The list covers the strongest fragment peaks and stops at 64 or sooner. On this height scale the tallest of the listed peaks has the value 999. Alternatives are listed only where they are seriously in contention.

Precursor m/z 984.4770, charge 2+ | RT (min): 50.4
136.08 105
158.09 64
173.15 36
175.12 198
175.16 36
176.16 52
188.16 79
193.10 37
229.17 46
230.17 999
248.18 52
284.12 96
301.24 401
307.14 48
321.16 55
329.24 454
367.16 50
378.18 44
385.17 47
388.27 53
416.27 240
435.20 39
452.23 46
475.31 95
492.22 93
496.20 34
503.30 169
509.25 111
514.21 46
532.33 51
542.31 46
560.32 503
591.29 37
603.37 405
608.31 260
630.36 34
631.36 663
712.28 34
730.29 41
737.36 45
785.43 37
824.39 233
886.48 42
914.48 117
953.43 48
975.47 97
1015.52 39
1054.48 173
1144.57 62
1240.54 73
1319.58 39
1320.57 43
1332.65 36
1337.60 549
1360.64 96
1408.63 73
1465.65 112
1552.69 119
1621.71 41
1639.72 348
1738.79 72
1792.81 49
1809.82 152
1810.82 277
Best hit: (+229.16)-VSSGAPGETESEVGGGYR [very high]
Modified residues: a TMT 6/10/11-plex tag on the N-terminus
Molecular formula: C79[13C]4H131N22[15N]O32
Matched intensity: 87%
Bonds covered: 15 of 17
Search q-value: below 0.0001
Fragment annotation:
175.12	y1 +R
452.23	y4 +GGY
509.25	y5 +G
608.31	y6 +V
737.36	y7 +E
824.39	y8 +S
953.43	y9 +E
1054.48	y10 +T
1240.54	y12 +GE
1337.60	y13 +P
1408.63	y14 +A
1465.65	y15 +G
1552.69	y16 +S
1639.72	y17 +S
329.24	b1 +(+229.16)-V
416.27	b2 +S
503.30	b3 +S
560.32	b4 +G
631.36	b5 +A
785.43	b7 +PG
914.48	b8 +E
1015.52	b9 +T
1144.57	b10 +E
1360.64	b12 +SE
158.09	y1-NH3
321.16	y2-NH3
378.18	y3-NH3
435.20	y4-NH3
492.22	y5-NH3
591.29	y6-NH3
1319.58	y13-H2O
1320.57	y13-NH3
1621.71	y17-H2O
542.31	b4-H2O
301.24	a1
388.27	a2
475.31	a3
532.33	a4
603.37	a5
886.48	a8
1332.65	a12
975.47	precursor-H2O(2+)
284.12	internal PGE
385.17	internal PGET
514.21	internal PGETE
136.08	Imm-Y
230.17	tag ion

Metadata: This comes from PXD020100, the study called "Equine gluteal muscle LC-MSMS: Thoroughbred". The sample analysed here came from Equus caballus. Sample conditions: strain: Thoroughbred; material: gluteus medius muscle; mixed groups: 5 RER-susceptible and 5 control horses in one TMT11 multiplex. The enzyme used for digestion was trypsin. The data come from Q Exactive HF.